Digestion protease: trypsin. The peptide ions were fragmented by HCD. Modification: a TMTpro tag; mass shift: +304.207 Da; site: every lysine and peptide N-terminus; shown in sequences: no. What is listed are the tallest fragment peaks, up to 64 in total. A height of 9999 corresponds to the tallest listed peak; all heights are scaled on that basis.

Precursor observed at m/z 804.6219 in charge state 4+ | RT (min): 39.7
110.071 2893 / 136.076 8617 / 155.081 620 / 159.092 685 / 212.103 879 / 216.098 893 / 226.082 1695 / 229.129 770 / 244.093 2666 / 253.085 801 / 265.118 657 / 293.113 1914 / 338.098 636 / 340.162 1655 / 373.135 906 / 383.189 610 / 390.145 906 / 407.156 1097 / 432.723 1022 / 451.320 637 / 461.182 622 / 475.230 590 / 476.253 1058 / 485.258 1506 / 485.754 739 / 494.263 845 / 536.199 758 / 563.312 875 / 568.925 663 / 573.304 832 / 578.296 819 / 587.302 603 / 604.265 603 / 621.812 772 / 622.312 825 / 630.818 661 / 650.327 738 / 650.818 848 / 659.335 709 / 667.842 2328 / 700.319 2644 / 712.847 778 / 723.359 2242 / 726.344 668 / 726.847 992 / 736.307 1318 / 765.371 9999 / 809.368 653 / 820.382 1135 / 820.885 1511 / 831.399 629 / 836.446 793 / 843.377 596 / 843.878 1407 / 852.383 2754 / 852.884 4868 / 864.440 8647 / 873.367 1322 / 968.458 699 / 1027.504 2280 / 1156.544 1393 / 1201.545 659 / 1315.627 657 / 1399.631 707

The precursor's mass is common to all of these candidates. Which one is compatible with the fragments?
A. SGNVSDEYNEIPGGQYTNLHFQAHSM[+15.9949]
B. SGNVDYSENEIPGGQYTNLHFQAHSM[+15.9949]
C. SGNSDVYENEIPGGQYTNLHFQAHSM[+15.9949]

SGNSDVYENEIPGGQYTNLHFQAHSM[+15.9949], choice C.

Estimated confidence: high
Alternatives: SGNSDVYENEIPGGQYTNLHFQAH[+15.9949]SM | very low
Ion assignments for the first candidate:
253.09  y2
390.15  y3
461.18  y4
736.31  y6
873.37  y7
1201.55  y10
852.38  y15++
563.31  b3
765.37  b5
864.44  b6
1027.50  b7
1156.54  b8
1399.63  b10
809.37  y7-CH4SO
820.38  y15-CH4SO++
843.38  y15-H2O++
843.88  y15-NH3++
836.45  a6
155.08  int. PG
212.10  int. PGG
216.10  int. TN
226.08  int. EN-H2O
244.09  int. EN
265.12  int. YT
293.11  int. YE
340.16  int. PGGQ
373.14  int. ENE
407.16  int. YEN
536.20  int. YENE
110.07  immonium H
136.08  immonium Y
820.89  y15-CH4SO++ M+1
852.88  y15++ M+1